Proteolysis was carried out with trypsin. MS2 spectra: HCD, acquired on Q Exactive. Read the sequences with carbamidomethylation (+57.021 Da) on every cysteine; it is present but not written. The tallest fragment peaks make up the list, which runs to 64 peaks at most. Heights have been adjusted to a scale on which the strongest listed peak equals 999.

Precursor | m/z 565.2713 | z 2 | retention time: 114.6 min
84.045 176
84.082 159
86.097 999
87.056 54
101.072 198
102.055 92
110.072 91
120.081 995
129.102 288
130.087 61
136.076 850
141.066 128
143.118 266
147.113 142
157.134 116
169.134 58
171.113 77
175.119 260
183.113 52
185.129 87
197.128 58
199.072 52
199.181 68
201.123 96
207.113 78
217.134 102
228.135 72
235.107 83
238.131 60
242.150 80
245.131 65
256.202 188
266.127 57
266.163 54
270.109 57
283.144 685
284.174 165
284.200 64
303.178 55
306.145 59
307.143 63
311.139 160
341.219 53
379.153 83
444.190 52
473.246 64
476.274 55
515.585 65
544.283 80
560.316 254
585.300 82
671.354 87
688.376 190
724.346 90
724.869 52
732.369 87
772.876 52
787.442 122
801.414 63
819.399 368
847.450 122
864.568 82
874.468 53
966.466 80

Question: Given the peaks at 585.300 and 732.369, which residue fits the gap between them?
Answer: Subtraction gives 147.069, which matches the residue mass of phenylalanine (F) (147.068).

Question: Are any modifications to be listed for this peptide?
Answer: No, there is none to report.

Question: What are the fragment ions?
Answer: 147.113 [y1+ +K]; 284.174 [y2+ +H]; 585.300 [y5+ +SVD]; 732.369 [y6+ +F]; 819.399 [y7+ +S]; 966.466 [y8+ +F]; 311.139 [b2+ +YF]; 129.102 [y1-H2O+]; 130.087 [y1-NH3+]; 266.163 [y2-H2O+]; 283.144 [a2+]; 84.082 [imm. K-NH3]; 110.072 [imm. H]; 120.081 [imm. F]; 136.076 [imm. Y]

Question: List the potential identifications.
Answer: YFSFSVDHK
Reliability: firm, 99%

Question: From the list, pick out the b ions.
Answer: b2.

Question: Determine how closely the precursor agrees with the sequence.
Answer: Calculation gives m/z 565.2693, hence an error of +3.6 ppm.